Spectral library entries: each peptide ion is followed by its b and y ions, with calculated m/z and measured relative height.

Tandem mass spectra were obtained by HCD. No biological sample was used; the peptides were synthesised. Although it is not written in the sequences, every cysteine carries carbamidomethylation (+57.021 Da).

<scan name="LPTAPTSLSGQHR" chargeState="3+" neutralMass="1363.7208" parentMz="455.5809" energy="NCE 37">
<mzs>584.290 784.406 497.258 885.454 982.506 175.119 491.757 697.374 312.178 211.144 292.649 383.229 440.236 392.707 249.133 443.230 668.361 1053.544 349.191 1154.591</mzs>
<intensities>100 42 36 33 28 26 25 20 9 8 8 8 7 5 4 4 4 4 3 3</intensities>
<assignment>"y5" "y7" "y4" "y8" "y9" "y1" "y9^2" "y6" "y2" "b2" "y5^2" "b4" "y3" "y7^2" "y4^2" "y8^2" "b7" "y10" "y6^2" "y11"</assignment>
</scan>

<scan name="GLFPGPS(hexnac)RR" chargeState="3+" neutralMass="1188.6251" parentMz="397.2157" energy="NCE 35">
<mzs>436.733 175.119 171.113 510.267 388.206 775.406</mzs>
<intensities>100 90 39 30 21 8</intensities>
<assignment>"y6^2" "y1" "b2" "y7^2" "y5^2" "y5"</assignment>
</scan>

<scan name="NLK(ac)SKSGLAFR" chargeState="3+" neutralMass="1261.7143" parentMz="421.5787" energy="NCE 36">
<mzs>650.362 563.330 393.224 865.489 175.119 778.457 322.187 518.301 506.309 228.134 398.240 433.248</mzs>
<intensities>100 53 41 41 40 29 20 19 10 8 3 3</intensities>
<assignment>"y6" "y5" "y3" "y8" "y1" "y7" "y2" "y9^2" "y4" "b2" "b3" "y8^2"</assignment>
</scan>

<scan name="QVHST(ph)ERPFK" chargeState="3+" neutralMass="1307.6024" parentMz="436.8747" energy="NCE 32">
<mzs>147.113 338.692 391.234 676.378 274.171 541.245 365.193 294.181 228.134 581.756 944.424 196.121</mzs>
<intensities>100 66 54 49 28 28 24 23 16 9 7 4</intensities>
<assignment>"y1" "y5^2" "y3" "y5" "y4^2" "y8^2" "b3" "y2" "b2" "b9^2" "y7" "y3^2"</assignment>
</scan>

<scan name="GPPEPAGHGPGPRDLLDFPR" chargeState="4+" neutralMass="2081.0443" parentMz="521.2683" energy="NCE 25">
<mzs>643.331 567.966 851.445 155.081 419.240 610.980 670.359 767.400 641.849 802.918 252.134 381.177</mzs>
<intensities>100 46 31 13 5 4 3 3 2 2 1 1</intensities>
<assignment>"y18^3" "y16^3" "y16^2" "b2" "y3" "y17^3" "y12^2" "y14^2" "y11^2" "y15^2" "b3" "b4"</assignment>
</scan>